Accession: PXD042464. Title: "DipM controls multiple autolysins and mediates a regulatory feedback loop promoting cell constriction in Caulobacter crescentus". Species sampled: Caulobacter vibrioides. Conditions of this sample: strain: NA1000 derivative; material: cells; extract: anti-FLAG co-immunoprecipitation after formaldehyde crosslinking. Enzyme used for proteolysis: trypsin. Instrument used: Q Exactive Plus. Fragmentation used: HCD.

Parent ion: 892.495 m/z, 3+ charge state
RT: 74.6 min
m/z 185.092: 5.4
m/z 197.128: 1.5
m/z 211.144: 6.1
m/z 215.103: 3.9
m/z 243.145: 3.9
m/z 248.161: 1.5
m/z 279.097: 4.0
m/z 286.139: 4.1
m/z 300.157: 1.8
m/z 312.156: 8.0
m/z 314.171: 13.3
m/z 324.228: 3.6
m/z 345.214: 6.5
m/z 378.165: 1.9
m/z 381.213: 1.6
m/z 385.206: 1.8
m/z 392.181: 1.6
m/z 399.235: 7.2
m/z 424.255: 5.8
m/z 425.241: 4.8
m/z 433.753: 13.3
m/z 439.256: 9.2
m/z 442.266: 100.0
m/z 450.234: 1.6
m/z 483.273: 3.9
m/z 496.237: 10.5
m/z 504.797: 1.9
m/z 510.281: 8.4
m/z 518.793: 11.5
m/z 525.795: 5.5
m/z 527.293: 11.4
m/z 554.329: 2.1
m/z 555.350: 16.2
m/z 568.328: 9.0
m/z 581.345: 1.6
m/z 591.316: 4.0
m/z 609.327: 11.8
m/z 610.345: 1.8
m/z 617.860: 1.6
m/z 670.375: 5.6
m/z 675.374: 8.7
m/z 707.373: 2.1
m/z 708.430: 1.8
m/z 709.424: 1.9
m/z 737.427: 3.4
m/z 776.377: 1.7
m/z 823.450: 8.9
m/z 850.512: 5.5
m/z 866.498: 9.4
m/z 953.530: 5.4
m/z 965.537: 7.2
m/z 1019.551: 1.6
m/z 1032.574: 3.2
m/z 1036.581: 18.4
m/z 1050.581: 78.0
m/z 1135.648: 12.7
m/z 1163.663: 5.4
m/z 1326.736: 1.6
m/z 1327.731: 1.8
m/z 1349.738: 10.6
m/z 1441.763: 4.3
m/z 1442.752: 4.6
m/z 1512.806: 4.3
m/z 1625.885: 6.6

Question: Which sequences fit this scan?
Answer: NKGVQPLLDAVVDYLPSPVDIPPTK (confidence 0.99)

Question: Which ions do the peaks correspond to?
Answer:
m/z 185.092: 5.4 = int. PS
m/z 197.128: 1.5 = int. PV
m/z 211.144: 6.1 = int. PL
m/z 215.103: 3.9 = int. VD
m/z 243.145: 3.9 = b(2)
m/z 248.161: 1.5 = y(2)
m/z 279.097: 4.0 = int. DY
m/z 286.139: 4.1 = int. DAV
m/z 300.157: 1.8 = int. LDA
m/z 312.156: 8.0 = int. PVD
m/z 314.171: 13.3 = int. VVD
m/z 324.228: 3.6 = int. PLL
m/z 345.214: 6.5 = y(3)
m/z 378.165: 1.9 = int. VDY
m/z 381.213: 1.6 = int. PSPV
m/z 385.206: 1.8 = int. DAVV
m/z 392.181: 1.6 = int. DYL
m/z 399.235: 7.2 = b(4)
m/z 424.255: 5.8 = y(4)-H2O
m/z 425.241: 4.8 = y(4)-NH3
m/z 433.753: 13.3 = y(8)++
m/z 439.256: 9.2 = int. PLLD
m/z 442.266: 100.0 = y(4)
m/z 450.234: 1.6 = ?
m/z 483.273: 3.9 = b(9)++
m/z 496.237: 10.5 = int. PSPVD
m/z 504.797: 1.9 = ?
m/z 510.281: 8.4 = b(10)-NH3++
m/z 518.793: 11.5 = b(10)++
m/z 525.795: 5.5 = y(10)++
m/z 527.293: 11.4 = b(5)
m/z 554.329: 2.1 = ?
m/z 555.350: 16.2 = y(5)
m/z 568.328: 9.0 = b(11)++
m/z 581.345: 1.6 = ?
m/z 591.316: 4.0 = ?
m/z 609.327: 11.8 = int. PSPVDI
m/z 610.345: 1.8 = ?
m/z 617.860: 1.6 = b(12)++
m/z 670.375: 5.6 = y(6)
m/z 675.374: 8.7 = b(13)++
m/z 707.373: 2.1 = ?
m/z 708.430: 1.8 = ?
m/z 709.424: 1.9 = ?
m/z 737.427: 3.4 = b(7)
m/z 776.377: 1.7 = ?
m/z 823.450: 8.9 = ?
m/z 850.512: 5.5 = b(8)
m/z 866.498: 9.4 = y(8)
m/z 953.530: 5.4 = y(9)
m/z 965.537: 7.2 = b(9)
m/z 1019.551: 1.6 = b(10)-NH3
m/z 1032.574: 3.2 = y(10)-H2O
m/z 1036.581: 18.4 = b(10)
m/z 1050.581: 78.0 = y(10)
m/z 1135.648: 12.7 = b(11)
m/z 1163.663: 5.4 = y(11)
m/z 1326.736: 1.6 = y(12)
m/z 1327.731: 1.8 = y(12) 13C
m/z 1349.738: 10.6 = b(13)
m/z 1441.763: 4.3 = y(13)
m/z 1442.752: 4.6 = ?
m/z 1512.806: 4.3 = b(14)
m/z 1625.885: 6.6 = b(15)

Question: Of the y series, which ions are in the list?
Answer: y2, y3, y4, y5, y6, y8, y9, y10, y11, y12 and y13.